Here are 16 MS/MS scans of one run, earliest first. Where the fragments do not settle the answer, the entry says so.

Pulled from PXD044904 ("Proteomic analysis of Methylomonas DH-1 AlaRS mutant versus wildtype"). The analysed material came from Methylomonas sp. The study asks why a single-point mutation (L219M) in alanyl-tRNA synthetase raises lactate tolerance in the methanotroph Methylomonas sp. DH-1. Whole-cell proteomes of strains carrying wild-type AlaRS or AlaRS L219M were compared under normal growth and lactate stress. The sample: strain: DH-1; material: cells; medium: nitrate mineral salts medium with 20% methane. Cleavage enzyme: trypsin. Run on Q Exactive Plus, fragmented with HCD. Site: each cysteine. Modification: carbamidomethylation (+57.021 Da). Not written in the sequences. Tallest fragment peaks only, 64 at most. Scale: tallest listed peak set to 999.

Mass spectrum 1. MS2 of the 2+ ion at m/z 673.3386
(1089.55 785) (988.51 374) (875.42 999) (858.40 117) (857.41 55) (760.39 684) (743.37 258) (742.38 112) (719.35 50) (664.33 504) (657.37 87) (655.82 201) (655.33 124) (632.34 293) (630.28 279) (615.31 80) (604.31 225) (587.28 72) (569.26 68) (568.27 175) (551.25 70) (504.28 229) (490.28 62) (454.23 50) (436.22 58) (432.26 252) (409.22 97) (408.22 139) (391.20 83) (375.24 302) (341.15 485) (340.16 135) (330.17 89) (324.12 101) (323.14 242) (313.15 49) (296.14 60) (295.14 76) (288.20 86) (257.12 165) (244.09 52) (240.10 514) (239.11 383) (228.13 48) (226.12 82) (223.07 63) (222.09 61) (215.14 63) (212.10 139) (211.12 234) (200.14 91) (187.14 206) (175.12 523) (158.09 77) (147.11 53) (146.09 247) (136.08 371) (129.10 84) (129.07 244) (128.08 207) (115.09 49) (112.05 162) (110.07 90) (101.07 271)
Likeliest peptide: QQTLDQQESLR
ID confidence: firm, 99%
Close rivals: none
Molecular formula: C54H92N18O22
Explained intensity: 64%
Measured neutral mass: 1344.663 Da
Fragment ions:
y1 175.12
y2 288.20
y3 375.24
y4 504.28
y5 632.34
y6 760.39
y7 875.42
y8 988.51
y9 1089.55
b2 257.12
y1-NH3 158.09
y5-NH3 615.31
y6-H2O 742.38
y6-NH3 743.37
y7-H2O 857.41
y7-NH3 858.40
b2-H2O 239.11
b2-NH3 240.10
b3-H2O 340.16
b3-NH3 341.15
b4-NH3 454.23
b5-H2O 568.27
a1 101.07
precursor-H2O 2+ 664.33
internal-TL-CO 187.14
internal-TL 215.14
internal-DQ 244.09
internal-TLD 330.17

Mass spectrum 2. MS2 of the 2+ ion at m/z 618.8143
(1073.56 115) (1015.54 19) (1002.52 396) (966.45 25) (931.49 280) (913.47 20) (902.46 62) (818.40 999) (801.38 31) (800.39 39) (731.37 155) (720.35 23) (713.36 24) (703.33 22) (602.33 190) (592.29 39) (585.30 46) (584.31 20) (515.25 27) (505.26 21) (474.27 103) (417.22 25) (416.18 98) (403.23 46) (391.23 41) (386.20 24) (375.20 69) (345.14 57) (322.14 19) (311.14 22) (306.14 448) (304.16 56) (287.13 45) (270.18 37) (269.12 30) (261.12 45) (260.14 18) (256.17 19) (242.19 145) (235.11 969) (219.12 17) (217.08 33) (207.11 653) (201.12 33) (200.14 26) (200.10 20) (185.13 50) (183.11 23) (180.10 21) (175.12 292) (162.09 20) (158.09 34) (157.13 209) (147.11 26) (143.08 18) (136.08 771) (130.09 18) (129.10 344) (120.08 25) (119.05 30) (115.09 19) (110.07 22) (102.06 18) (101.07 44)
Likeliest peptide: YAAISEQAVER
ID confidence: firm, 99%
Close rivals: none
Molecular formula: C53H85N15O19
Explained intensity: 84%
Measured neutral mass: 1235.614 Da
Fragment ions:
y1 175.12
y2 304.16
y3 403.23
y4 474.27
y5 602.33
y6 731.37
y7 818.40
y8 931.49
y9 1002.52
y10 1073.56
b2 235.11
b3 306.14
y1-NH3 158.09
y2-NH3 287.13
y3-NH3 386.20
y5-H2O 584.31
y5-NH3 585.30
y6-H2O 713.36
y7-H2O 800.39
y7-NH3 801.38
y8-H2O 913.47
a2 207.11
internal-AA-CO 115.09
internal-AA 143.08
internal-AI-CO 157.13
internal-IS-H2O 183.11
internal-AI 185.13
internal-QA 200.10
internal-IS 201.12
internal-SE 217.08
internal-AAI 256.17
internal-SEQ 345.14
internal-SEQA 416.18
Imm-Q 101.07
Imm-E 102.06
Imm-Y 136.08

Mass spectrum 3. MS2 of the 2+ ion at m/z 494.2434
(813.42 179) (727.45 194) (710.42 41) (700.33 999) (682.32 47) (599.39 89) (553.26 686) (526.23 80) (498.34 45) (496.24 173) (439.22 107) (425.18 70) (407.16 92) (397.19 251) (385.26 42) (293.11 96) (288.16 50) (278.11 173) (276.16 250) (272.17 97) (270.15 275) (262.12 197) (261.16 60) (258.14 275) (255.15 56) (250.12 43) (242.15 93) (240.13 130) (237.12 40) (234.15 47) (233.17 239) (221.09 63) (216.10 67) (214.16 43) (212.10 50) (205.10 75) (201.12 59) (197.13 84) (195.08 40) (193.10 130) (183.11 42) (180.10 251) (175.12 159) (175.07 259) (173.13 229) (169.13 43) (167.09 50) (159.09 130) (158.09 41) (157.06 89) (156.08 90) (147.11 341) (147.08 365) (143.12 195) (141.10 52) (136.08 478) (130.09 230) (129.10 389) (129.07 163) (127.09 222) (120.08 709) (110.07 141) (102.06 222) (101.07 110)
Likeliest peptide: SSIFGGYEK
ID confidence: firm, 99%
Close rivals: none
Molecular formula: C45H66N10O15
Explained intensity: 71%
Measured neutral mass: 986.472 Da
Fragment ions:
y1 147.11
y2 276.16
y3 439.22
y4 496.24
y5 553.26
y6 700.33
y7 813.42
b2 175.07
b3 288.16
y1-H2O 129.10
y1-NH3 130.09
y2-H2O 258.14
y6-H2O 682.32
b2-H2O 157.06
b3-H2O 270.15
a2 147.08
internal-SI-CO 173.13
internal-SI-H2O 183.11
internal-GY-CO 193.10
internal-SI 201.12
internal-FG 205.10
internal-GY 221.09
internal-IF-CO 233.17
internal-IF 261.16
internal-FGG 262.12
internal-GGY 278.11
internal-YE 293.11
internal-GGYE 407.16
internal-FGGY 425.18
Imm-E 102.06
Imm-F 120.08
Imm-Y 136.08

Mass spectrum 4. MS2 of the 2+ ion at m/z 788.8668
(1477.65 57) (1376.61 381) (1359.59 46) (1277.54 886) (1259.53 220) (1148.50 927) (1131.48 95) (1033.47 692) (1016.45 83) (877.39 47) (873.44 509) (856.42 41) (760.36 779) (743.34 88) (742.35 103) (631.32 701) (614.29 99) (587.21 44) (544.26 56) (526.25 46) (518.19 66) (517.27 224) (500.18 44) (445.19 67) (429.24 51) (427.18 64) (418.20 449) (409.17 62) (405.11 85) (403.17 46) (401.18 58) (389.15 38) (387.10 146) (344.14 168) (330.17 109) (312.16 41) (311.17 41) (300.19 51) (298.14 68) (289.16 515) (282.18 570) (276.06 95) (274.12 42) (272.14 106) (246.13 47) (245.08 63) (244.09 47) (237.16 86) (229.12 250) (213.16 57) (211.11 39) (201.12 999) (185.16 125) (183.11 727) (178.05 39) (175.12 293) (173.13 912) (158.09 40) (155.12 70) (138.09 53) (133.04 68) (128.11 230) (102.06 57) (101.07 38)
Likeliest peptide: VTVEDCLENVENR
ID confidence: firm, 99%
Close rivals: none
Molecular formula: C63H105N19O26S
Explained intensity: 92%
Measured neutral mass: 1575.719 Da
Fragment ions:
y1 175.12
y2 289.16
y3 418.20
y4 517.27
y5 631.32
y6 760.36
y7 873.44
y8 1033.47
y9 1148.50
y10 1277.54
y11 1376.61
y12 1477.65
b2 201.12
b3 300.19
b4 429.24
b5 544.26
y1-NH3 158.09
y2-NH3 272.14
y3-NH3 401.18
y5-NH3 614.29
y6-H2O 742.35
y6-NH3 743.34
y7-NH3 856.42
y8-NH3 1016.45
y9-NH3 1131.48
y10-H2O 1259.53
y11-NH3 1359.59
b2-H2O 183.11
b3-H2O 282.18
b5-H2O 526.25
a2 173.13
internal-VE-H2O 211.11
internal-VE 229.12
internal-EN 244.09
internal-ED 245.08
internal-CL-CO 246.13
internal-CL 274.12
internal-DC 276.06
internal-TVE-H2O 312.16
internal-TVE 330.17
internal-VED 344.14
internal-EDC-H2O 387.10
internal-DCL 389.15
internal-CLE 403.17
internal-EDC 405.11
internal-TVED 445.19
internal-EDCL 518.19
Imm-E 102.06
Imm-C(cam) 133.04

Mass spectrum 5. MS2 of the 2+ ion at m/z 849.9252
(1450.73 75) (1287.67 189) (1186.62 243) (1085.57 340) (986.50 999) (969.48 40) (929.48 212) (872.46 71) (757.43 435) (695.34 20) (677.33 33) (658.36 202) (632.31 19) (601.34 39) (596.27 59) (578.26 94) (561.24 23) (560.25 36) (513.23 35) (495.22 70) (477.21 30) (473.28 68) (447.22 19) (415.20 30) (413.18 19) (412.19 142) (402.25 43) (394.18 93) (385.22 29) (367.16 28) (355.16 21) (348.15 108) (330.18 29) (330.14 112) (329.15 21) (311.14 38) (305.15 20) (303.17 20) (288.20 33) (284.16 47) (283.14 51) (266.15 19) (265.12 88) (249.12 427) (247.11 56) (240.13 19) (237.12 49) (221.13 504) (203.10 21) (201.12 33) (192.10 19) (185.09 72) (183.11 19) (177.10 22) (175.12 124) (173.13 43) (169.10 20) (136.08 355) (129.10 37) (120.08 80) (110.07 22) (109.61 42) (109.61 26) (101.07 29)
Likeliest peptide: TFYTTVGGDVGQANIR
ID confidence: firm, 99%
Close rivals: none
Molecular formula: C74H115N21O25
Explained intensity: 86%
Measured neutral mass: 1697.836 Da
Fragment ions:
y1 175.12
y2 288.20
y3 402.25
y4 473.28
y5 601.34
y6 658.36
y7 757.43
y8 872.46
y9 929.48
y10 986.50
y11 1085.57
y12 1186.62
y13 1287.67
y14 1450.73
b2 249.12
b3 412.19
b4 513.23
y3-NH3 385.22
y10-NH3 969.48
b3-H2O 394.18
b4-H2O 495.22
b5-H2O 596.27
b6-H2O 695.34
a2 221.13
internal-TV-CO 173.13
internal-TV-H2O 183.11
internal-TT-H2O 185.09
internal-TV 201.12
internal-TT 203.10
internal-YT-CO 237.12
internal-YT-H2O 247.11
internal-YT 265.12
internal-FY-CO 283.14
internal-FY 311.14
internal-VGGD 329.15
Imm-Q 101.07
Imm-F 120.08
Imm-Y 136.08

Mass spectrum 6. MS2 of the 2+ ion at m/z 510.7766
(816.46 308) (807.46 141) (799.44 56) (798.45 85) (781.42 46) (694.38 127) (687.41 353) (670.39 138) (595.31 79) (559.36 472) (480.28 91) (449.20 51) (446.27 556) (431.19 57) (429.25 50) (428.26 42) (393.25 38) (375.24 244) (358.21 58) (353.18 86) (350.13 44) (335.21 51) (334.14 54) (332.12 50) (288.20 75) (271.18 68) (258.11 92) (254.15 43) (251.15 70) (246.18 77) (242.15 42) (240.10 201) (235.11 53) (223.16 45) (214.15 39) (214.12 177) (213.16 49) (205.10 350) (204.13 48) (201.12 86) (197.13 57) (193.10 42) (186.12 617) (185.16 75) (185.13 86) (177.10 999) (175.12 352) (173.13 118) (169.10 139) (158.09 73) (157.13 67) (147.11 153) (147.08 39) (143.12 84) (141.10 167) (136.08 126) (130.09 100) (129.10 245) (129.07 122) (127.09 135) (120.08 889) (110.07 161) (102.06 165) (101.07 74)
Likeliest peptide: GFEQLASLR
ID confidence: firm, 99%
Close rivals: none
Molecular formula: C45H73N13O14
Explained intensity: 62%
Measured neutral mass: 1019.539 Da
Fragment ions:
y1 175.12
y2 288.20
y3 375.24
y4 446.27
y5 559.36
y6 687.41
y7 816.46
b2 205.10
b3 334.14
y1-NH3 158.09
y2-NH3 271.18
y3-NH3 358.21
y4-H2O 428.26
y4-NH3 429.25
y6-NH3 670.39
y6-H2O 2+ 335.21
y7-H2O 798.45
a2 177.10
internal-LA-CO 157.13
internal-SL-CO 173.13
internal-LA 185.13
internal-SL 201.12
internal-EQ-H2O 240.10
internal-QL 242.15
internal-EQ 258.11
Imm-Q 101.07
Imm-E 102.06
Imm-F 120.08

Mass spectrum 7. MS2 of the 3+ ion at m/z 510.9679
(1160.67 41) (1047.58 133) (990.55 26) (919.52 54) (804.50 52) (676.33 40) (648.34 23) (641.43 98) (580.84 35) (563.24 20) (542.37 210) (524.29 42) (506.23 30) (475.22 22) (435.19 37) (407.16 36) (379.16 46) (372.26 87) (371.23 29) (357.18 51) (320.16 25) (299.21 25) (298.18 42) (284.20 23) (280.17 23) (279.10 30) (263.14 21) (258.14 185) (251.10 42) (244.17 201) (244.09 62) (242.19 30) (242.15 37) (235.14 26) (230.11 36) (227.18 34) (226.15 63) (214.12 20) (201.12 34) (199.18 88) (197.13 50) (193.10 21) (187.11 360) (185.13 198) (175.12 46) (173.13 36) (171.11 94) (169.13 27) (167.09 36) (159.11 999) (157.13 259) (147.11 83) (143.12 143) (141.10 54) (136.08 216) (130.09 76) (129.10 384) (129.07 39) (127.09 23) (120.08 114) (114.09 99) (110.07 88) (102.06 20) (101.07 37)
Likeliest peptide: SVALLGADYVGLKPK
ID confidence: firm, 99%
Close rivals: none
Molecular formula: C71H119N17O20
Explained intensity: 83%
Measured neutral mass: 1529.882 Da
Fragment ions:
y1 147.11
y2 244.17
y3 372.26
y5 542.37
y6 641.43
y7 804.50
y8 919.52
y9 990.55
y10 1047.58
y10 2+ 524.29
y11 1160.67
y11 2+ 580.84
b2 187.11
b3 258.14
b4 371.23
y1-H2O 129.10
y1-NH3 130.09
y2-H2O 226.15
a2 159.11
internal-GA-CO 101.07
internal-GA 129.07
internal-VA-CO 143.12
internal-AL-CO 157.13
internal-VA 171.11
internal-AL 185.13
internal-LL-CO 199.18
internal-LL 227.18
internal-YV-CO 235.14
internal-LGA 242.15
internal-LK 242.19
internal-GAD 244.09
internal-DY-CO 251.10
internal-YV 263.14
internal-DY 279.10
internal-VAL 284.20
internal-GLK 299.21
internal-YVG 320.16
internal-LGAD 357.18
internal-GADY 407.16
internal-DYVG 435.19
Imm-Y 136.08

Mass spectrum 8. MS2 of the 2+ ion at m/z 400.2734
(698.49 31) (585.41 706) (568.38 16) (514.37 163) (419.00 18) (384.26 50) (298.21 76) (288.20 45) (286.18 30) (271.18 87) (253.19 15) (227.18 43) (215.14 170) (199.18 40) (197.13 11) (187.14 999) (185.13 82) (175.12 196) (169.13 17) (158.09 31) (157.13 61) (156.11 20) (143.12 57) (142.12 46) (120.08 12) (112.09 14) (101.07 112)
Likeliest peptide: TLALLLR
ID confidence: firm, 98%
Close rivals: none
Molecular formula: C37H70N10O9
Explained intensity: 91%
Measured neutral mass: 798.532 Da
Fragment ions:
y1 175.12
y2 288.20
y4 514.37
y5 585.41
y6 698.49
b2 215.14
b3 286.18
y1-NH3 158.09
y2-NH3 271.18
y3-NH3 384.26
y5-NH3 568.38
b2-H2O 197.13
a2 187.14
internal-LA-CO 157.13
internal-LA 185.13
internal-LL-CO 199.18
internal-LL 227.18
internal-LAL 298.21
Imm-R-NH3 112.09

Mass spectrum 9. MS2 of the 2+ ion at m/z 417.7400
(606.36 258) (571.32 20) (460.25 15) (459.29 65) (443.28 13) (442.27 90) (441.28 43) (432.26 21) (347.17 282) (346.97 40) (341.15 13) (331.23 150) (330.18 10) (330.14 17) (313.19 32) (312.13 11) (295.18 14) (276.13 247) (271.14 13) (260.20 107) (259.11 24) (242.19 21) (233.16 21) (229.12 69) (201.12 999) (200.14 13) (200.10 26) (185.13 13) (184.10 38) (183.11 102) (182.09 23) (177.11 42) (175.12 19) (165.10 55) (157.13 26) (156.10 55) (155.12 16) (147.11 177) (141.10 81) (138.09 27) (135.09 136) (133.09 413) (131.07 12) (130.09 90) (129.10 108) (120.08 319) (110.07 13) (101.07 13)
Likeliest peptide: DLFQALK
ID confidence: firm, 99%
Close rivals: none
Molecular formula: C39H63N9O11
Explained intensity: 71%
Measured neutral mass: 833.465 Da
Fragment ions:
y1 147.11
y2 260.20
y3 331.23
y4 459.29
y5 606.36
b2 229.12
y1-H2O 129.10
y1-NH3 130.09
y2-H2O 242.19
y4-H2O 441.28
y4-NH3 442.27
a2 201.12
internal-AL-CO 157.13
internal-AL 185.13
internal-QA 200.10
internal-FQ 276.13
internal-QAL 313.19
internal-FQA 347.17
Imm-Q 101.07
Imm-F 120.08

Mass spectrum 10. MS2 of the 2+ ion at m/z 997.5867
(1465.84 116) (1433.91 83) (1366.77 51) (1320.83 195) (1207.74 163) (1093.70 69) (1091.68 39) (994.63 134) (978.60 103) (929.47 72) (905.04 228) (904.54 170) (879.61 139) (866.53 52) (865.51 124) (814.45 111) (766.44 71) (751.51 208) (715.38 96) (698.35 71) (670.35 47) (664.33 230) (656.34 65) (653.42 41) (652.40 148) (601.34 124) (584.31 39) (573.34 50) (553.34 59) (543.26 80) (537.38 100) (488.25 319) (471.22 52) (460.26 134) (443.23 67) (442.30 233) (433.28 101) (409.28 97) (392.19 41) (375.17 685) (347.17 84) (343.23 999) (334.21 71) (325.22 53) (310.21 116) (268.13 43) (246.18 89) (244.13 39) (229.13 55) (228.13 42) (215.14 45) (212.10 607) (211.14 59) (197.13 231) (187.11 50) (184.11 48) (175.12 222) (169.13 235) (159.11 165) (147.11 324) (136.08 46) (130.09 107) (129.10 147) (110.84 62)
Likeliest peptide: SVPNYLLNVDKPLVVPVK
ID confidence: firm, 99%
Close rivals: none
Molecular formula: C94H156N22O25
Explained intensity: 60%
Measured neutral mass: 1993.159 Da
Fragment ions:
y1 147.11
y2 246.18
y3 343.23
y4 442.30
y7 751.51
y8 879.61
y9 994.63
y10 1093.70
y11 1207.74
y12 1320.83
y13 1433.91
y16 2+ 904.54
b2 187.11
y1-H2O 129.10
y1-NH3 130.09
y3-H2O 325.22
y12-NH3 2+ 652.40
b5-H2O 543.26
b6-H2O 656.34
a2 159.11
internal-PLV 310.21
internal-PNY 375.17
internal-PLVV 409.28
internal-PNYL 488.25
internal-PNYLL 601.34
internal-PNYLLN 715.38
Imm-Y 136.08
y16 2+ iso1 905.04

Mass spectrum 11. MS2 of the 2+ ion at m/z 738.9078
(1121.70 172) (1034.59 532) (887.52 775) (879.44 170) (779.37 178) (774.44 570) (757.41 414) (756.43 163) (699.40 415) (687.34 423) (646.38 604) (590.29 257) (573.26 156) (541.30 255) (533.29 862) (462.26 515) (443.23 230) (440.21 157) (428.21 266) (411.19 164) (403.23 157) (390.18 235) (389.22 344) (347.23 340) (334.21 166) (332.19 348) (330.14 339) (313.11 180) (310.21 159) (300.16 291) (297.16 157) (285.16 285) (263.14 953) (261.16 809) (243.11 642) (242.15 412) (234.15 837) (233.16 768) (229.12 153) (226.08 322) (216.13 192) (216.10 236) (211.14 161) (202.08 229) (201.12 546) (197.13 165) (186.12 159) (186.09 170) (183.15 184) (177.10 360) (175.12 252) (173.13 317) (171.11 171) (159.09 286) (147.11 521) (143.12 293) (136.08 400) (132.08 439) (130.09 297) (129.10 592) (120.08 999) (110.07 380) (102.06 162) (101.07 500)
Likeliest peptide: LSNQFLQIADISK
ID confidence: firm, 99%
Close rivals: none
Molecular formula: C66H109N17O21
Explained intensity: 64%
Measured neutral mass: 1475.801 Da
Fragment ions:
y1 147.11
y2 234.15
y3 347.23
y4 462.26
y5 533.29
y6 646.38
y7 774.44
y8 887.52
y9 1034.59
b2 201.12
b4 443.23
b5 590.29
y1-H2O 129.10
y1-NH3 130.09
y2-H2O 216.13
y7-H2O 756.43
y7-NH3 757.41
b3-H2O 297.16
b5-NH3 573.26
a2 173.13
internal-SN 202.08
internal-DI 229.12
internal-FL-CO 233.16
internal-LQ 242.15
internal-NQ 243.11
internal-FL 261.16
internal-IAD 300.16
internal-SNQ 330.14
internal-QFL 389.22
internal-NQF 390.18
internal-QIAD 428.21
Imm-Q 101.07
Imm-F 120.08

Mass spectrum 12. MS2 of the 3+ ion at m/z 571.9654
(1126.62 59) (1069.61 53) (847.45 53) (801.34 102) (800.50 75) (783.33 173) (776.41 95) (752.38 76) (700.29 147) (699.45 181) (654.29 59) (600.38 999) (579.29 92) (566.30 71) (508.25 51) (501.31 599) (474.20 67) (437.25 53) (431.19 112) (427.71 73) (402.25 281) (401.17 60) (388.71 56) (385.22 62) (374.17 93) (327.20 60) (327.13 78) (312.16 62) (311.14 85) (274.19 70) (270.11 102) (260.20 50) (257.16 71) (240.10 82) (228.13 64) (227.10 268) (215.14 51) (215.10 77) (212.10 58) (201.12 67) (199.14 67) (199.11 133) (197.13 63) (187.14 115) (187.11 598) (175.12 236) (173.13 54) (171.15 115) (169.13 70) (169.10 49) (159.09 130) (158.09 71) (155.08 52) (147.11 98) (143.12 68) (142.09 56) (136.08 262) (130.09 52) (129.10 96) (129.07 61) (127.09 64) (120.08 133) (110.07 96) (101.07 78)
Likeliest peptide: DVPEFGPGDTVVVQVR
ID confidence: firm, 99%
Close rivals: none
Molecular formula: C76H120N20O25
Explained intensity: 67%
Measured neutral mass: 1712.874 Da
Fragment ions:
y1 175.12
y2 274.19
y3 402.25
y4 501.31
y5 600.38
y6 699.45
y7 800.50
y10 1069.61
y11 1126.62
b2 215.10
b3 312.16
y1-NH3 158.09
y2-NH3 257.16
y3-NH3 385.22
a2 187.11
internal-GP-CO 127.09
internal-GP 155.08
internal-VP-CO 169.13
internal-VV-CO 171.15
internal-TV-CO 173.13
internal-VP 197.13
internal-PE-CO 199.11
internal-VV 199.14
internal-TV 201.12
internal-GPG 212.10
internal-PE 227.10
internal-VQ 228.13
internal-PGD 270.11
internal-GPGD 327.13
internal-VVQ 327.20
internal-PEF 374.17
internal-PEFG 431.19
Imm-Q 101.07
Imm-F 120.08

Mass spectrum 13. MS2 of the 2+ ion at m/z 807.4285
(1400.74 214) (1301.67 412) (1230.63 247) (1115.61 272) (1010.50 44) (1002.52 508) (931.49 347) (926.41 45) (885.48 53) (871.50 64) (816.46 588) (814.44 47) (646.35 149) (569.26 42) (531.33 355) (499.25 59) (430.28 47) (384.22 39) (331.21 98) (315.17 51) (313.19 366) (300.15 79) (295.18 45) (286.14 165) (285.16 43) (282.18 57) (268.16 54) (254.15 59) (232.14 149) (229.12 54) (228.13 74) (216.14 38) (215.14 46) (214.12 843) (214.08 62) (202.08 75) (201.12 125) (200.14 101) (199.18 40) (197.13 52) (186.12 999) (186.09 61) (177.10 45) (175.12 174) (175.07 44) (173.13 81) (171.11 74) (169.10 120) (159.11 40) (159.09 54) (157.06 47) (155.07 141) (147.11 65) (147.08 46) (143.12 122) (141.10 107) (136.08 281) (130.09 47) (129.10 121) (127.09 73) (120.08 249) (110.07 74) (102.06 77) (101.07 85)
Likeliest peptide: NVVADLADGLDTVVGR
ID confidence: firm, 99%
Close rivals: none
Molecular formula: C68H116N20O25
Explained intensity: 70%
Measured neutral mass: 1612.842 Da
Fragment ions:
y1 175.12
y2 232.14
y3 331.21
y4 430.28
y5 531.33
y6 646.35
y8 816.46
y9 931.49
y10 1002.52
y11 1115.61
y12 1230.63
y13 1301.67
y14 1400.74
b2 214.12
b3 313.19
b4 384.22
b5 499.25
b3-H2O 295.18
a2 186.12
internal-VA-CO 143.12
internal-VA 171.11
internal-TV-CO 173.13
internal-TV 201.12
internal-DL 229.12
internal-VAD 286.14
internal-ADL 300.15

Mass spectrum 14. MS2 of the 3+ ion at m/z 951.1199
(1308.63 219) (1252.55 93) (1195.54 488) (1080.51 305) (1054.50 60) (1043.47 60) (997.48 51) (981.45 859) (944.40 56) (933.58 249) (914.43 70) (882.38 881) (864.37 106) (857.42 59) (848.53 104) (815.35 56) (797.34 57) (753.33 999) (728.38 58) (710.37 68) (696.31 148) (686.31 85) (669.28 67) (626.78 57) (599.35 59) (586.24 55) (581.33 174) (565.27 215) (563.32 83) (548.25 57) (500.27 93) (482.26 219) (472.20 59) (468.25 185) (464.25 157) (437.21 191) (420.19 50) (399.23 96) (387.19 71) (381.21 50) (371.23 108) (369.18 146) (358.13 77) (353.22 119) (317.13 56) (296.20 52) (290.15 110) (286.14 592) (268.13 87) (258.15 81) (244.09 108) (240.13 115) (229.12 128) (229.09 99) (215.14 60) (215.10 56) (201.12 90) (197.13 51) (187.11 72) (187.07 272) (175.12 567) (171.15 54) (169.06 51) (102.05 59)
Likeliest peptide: EGVITVEEGTGLENDLDVVEGMQFDR
ID confidence: fair, 70%
Close rivals: EGVITVEEGTGLNNELDVVEGMQFDR selected as M+1, speculative, 20%
Measured neutral mass: 2850.338 Da
Fragment ions (top candidate):
y1 175.12
y2 290.15
y3 437.21
y4 565.27
y5 696.31
y6 753.33
y7 882.38
y8 981.45
y9 1080.51
y10 1195.54
y11 1308.63
b2 187.07
b3 286.14
b4 399.23
b5 500.27
b7 728.38
b8 857.42
y3-NH3 420.19
y4-NH3 548.25
y7-H2O 864.37
b2-H2O 169.06
b3-H2O 268.13
b4-H2O 381.21
b5-H2O 482.26
b6-H2O 581.33
b7-H2O 710.37
b10-H2O 997.48
b11-H2O 1054.50
a1 102.05
a3 258.15
a4 371.23
internal-DV-CO 187.11
internal-IT-H2O 197.13
internal-TV 201.12
internal-DV 215.10
internal-IT 215.14
internal-VE 229.12
internal-EN 244.09
internal-GMQ 317.13
internal-LEND 472.20

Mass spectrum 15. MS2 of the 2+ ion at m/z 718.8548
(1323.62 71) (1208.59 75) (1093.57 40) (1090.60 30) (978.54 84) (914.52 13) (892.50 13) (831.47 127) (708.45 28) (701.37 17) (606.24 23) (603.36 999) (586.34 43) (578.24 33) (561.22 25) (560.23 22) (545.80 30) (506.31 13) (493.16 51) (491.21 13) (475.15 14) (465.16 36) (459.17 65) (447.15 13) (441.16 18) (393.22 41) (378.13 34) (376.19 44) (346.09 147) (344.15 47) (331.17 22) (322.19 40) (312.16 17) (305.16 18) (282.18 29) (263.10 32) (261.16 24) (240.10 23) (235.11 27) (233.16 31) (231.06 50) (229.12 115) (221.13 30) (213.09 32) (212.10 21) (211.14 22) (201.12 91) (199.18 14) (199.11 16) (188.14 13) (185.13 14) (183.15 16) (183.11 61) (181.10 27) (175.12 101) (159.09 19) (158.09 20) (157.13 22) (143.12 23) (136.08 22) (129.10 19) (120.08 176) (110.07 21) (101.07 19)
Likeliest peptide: IDDDFLDPLAFR
ID confidence: firm, 99%
Close rivals: none
Molecular formula: C66H97N15O21
Explained intensity: 83%
Measured neutral mass: 1435.695 Da
Fragment ions:
y1 175.12
y2 322.19
y3 393.22
y4 506.31
y5 603.36
y7 831.47
y8 978.54
y9 1093.57
y10 1208.59
y11 1323.62
b2 229.12
b3 344.15
b4 459.17
b5 606.24
y1-NH3 158.09
y2-NH3 305.16
y5-NH3 586.34
y6-NH3 701.37
b4-H2O 441.16
a2 201.12
a5 578.24
internal-LA-CO 157.13
internal-PL-CO 183.15
internal-LA 185.13
internal-PL 211.14
internal-DP 213.09
internal-DD 231.06
internal-FL-CO 233.16
internal-DF-CO 235.11
internal-FL 261.16
internal-DF 263.10
internal-PLA 282.18
internal-DDD 346.09
internal-DFL 376.19
internal-DDF 378.13
internal-DDFL 491.21
internal-DDDF 493.16
Imm-F 120.08

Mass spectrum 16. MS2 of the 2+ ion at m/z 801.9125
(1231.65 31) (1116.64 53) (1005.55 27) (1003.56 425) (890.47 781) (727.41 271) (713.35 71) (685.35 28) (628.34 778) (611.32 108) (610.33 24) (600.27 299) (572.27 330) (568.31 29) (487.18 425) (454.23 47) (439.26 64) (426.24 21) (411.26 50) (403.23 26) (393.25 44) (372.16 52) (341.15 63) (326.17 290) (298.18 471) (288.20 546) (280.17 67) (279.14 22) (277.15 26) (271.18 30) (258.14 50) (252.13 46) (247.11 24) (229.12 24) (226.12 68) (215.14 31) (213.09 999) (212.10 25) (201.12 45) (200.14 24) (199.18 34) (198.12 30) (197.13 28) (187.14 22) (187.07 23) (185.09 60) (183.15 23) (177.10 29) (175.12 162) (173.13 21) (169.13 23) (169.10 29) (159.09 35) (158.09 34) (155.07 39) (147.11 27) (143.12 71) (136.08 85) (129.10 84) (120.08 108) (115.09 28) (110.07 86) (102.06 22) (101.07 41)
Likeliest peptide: (-17.03)-QYPDIIYVPQDLR
ID confidence: firm, 99%
Close rivals: none
Molecular formula: C75H111N17O22
Explained intensity: 79%
Measured neutral mass: 1601.810 Da
Fragment ions:
y1 175.12
y2 288.20
y3 403.23
y5 628.34
y6 727.41
y7 890.47
y8 1003.56
y9 1116.64
b3 372.16
b4 487.18
b5 600.27
b6 713.35
y1-NH3 158.09
y2-NH3 271.18
y5-H2O 610.33
y5-NH3 611.32
a2 247.11
a5 572.27
internal-VP-CO 169.13
internal-PD-CO 185.09
internal-VP 197.13
internal-PQ-CO 198.12
internal-DI-CO 201.12
internal-PD 213.09
internal-PQ 226.12
internal-DI 229.12
internal-IY 277.15
internal-PDI 326.17
internal-PQD 341.15
internal-PDII 439.26
internal-PQDL 454.23
Imm-Q 101.07
Imm-Y 136.08